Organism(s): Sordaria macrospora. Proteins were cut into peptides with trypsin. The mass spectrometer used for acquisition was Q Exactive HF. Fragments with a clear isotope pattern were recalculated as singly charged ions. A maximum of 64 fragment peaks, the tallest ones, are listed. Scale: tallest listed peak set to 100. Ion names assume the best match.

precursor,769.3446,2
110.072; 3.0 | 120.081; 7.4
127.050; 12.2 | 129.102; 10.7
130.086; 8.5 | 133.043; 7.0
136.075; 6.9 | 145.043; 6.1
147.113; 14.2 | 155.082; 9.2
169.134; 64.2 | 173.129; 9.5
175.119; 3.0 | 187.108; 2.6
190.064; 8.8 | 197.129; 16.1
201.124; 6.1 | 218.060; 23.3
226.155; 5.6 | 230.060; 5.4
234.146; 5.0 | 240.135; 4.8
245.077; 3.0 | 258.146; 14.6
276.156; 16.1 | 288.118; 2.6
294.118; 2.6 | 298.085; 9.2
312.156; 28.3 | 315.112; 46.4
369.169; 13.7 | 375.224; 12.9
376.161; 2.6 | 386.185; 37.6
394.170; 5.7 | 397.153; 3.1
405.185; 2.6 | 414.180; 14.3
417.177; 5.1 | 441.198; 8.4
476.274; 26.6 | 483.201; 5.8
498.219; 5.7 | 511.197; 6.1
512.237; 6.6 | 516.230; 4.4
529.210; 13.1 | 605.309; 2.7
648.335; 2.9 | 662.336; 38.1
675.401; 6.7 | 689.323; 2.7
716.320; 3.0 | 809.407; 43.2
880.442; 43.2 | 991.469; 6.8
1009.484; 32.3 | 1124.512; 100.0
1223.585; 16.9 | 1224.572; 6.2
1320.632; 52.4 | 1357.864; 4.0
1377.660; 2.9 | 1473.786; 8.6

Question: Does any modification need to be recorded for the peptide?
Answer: Yes. Present: carbamidomethylation on C1.

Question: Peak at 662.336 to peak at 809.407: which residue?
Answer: The distance between the peaks is 147.071, which fits the residue mass of phenylalanine (F), 147.068.

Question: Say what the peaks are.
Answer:
120.081: imm(F)
129.102: y1-18
130.086: y1-17
133.043: a1
147.113: y1
155.082: internal-GP
169.134: internal-PV-28
173.129: internal-TV-28
190.064: a2
197.129: internal-PV
201.124: internal-TV
218.060: b2
245.077: internal-DE
258.146: y2-18
276.156: y2
288.118: internal-GET
312.156: internal-PVD
315.112: b3
375.224: y3
386.185: a4
414.180: b4
441.198: internal-PVDE
476.274: y4
511.197: b5-18
512.237: internal-PVDEA
529.210: b5
605.309: y5
662.336: y6
689.323: y13^2+
809.407: y7
880.442: y8
991.469: y9-18
1009.484: y9
1124.512: y10
1223.585: y11
1320.632: y12
1377.660: y13

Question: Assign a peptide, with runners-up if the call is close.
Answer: C(+57.02)GPVDEAFGETVEK
Conf.: 99%

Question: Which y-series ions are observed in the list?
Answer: y1, y2, y3, y4, y5, y6, y7, y8, y9, y10, y11, y12 and y13.